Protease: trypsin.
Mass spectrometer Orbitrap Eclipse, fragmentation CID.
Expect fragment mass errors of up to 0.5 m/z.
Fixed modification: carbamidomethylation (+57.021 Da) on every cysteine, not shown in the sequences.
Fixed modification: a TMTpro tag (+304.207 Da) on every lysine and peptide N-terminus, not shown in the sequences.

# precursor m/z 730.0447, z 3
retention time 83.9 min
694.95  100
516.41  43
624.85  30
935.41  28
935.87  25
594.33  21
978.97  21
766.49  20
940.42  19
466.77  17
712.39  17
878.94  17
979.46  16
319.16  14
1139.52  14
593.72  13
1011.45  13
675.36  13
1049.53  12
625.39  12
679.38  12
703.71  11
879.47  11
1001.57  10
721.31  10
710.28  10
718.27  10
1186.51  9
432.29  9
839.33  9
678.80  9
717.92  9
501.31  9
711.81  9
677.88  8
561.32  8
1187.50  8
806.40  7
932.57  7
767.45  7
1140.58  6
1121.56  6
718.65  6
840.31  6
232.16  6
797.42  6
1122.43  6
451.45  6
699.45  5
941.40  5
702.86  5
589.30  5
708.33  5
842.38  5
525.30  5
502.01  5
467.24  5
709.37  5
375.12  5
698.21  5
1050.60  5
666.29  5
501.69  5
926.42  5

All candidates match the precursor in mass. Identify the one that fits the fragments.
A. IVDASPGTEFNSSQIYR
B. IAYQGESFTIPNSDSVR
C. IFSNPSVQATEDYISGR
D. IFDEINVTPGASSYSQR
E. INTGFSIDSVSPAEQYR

Final answer: C, IFSNPSVQATEDYISGR.

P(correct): 99%
Explained peaks: b7-H2O 2+ (516.41) | b9 2+ (624.85) | b14 2+ (935.41) | b15 2+ (978.97) | b4 (766.49) | y8 (940.42) | b13 2+ (878.94) | y3 (319.16) | y10 (1139.52) | y9 (1011.45) | b10 2+ (675.36) | b7 (1049.53) | y6 (710.28) | y4 (432.29) | y7 (839.33) | y13 2+ (711.81) | y10-H2O 2+ (561.32) | b6-H2O (932.57) | b4 isotope (767.45) | y10 isotope (1140.58) | y10-H2O (1121.56) | y2 (232.16) | b12 2+ (797.42) | y8 isotope (941.40) | y13-H2O 2+ (702.86) | b8 2+ (589.30) | b7 isotope (1050.60) | b14-H2O 2+ (926.42)